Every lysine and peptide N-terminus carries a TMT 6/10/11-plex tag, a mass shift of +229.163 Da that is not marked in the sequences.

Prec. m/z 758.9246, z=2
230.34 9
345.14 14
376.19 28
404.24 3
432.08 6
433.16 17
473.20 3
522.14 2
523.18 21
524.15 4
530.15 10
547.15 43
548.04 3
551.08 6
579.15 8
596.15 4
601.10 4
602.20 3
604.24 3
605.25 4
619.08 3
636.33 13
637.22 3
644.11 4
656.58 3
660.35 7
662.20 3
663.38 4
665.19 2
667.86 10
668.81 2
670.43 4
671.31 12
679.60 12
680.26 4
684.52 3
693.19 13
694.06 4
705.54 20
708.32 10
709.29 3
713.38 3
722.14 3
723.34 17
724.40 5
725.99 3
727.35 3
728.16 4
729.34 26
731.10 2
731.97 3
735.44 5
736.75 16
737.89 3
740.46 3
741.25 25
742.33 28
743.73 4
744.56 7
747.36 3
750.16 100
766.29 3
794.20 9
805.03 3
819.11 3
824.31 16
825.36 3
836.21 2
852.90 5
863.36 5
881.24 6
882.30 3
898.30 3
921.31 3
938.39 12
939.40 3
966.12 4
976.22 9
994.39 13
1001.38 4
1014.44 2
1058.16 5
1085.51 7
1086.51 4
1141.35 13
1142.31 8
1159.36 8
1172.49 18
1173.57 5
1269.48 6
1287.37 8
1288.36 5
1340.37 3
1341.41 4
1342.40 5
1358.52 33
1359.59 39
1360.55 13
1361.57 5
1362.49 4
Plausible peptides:
1. DSFNTSLFK	0.99
Precursor error: +0.5 ppm; Explained intensity: 41%; Bond coverage: 8 of 8; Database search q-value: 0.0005; Specificity: one end was not made by the enzyme; Residues whose order the peaks leave open: none
Assigned peaks: 345.14 b1, 376.19 y1, 432.08 b2, 523.18 y2, 524.15 y2 isotope, 551.08 a3, 579.15 b3, 636.33 y3, 637.22 y3 isotope, 665.19 a4, 693.19 b4, 694.06 b4 isotope, 723.34 y4, 724.40 y4 isotope, 750.16 precursor-H2O^2+, 766.29 a5, 794.20 b5, 824.31 y5, 825.36 y5 isotope, 863.36 b6-H2O, 881.24 b6, 882.30 b6 isotope, 938.39 y6, 939.40 y6 isotope, 994.39 b7, 1085.51 y7, 1086.51 y7 isotope, 1141.35 b8, 1142.31 b8 isotope, 1172.49 y8, 1173.57 y8 isotope

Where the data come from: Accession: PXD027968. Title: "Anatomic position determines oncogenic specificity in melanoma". organism=Homo sapiens. Cell lysis, anti-V5 immunoprecipitation on Protein G beads, on-bead trypsin/LysC digestion, TMT11-plex labelling, high-pH reversed-phase fractionation into 4 fractions; EASY-nLC 1200 with Orbitrap Fusion Lumos, MS3 SPS. Enzymatic digestion was performed using trypsin. Acquired on Orbitrap Fusion Lumos with CID. Expect fragment mass errors of up to 0.5 m/z.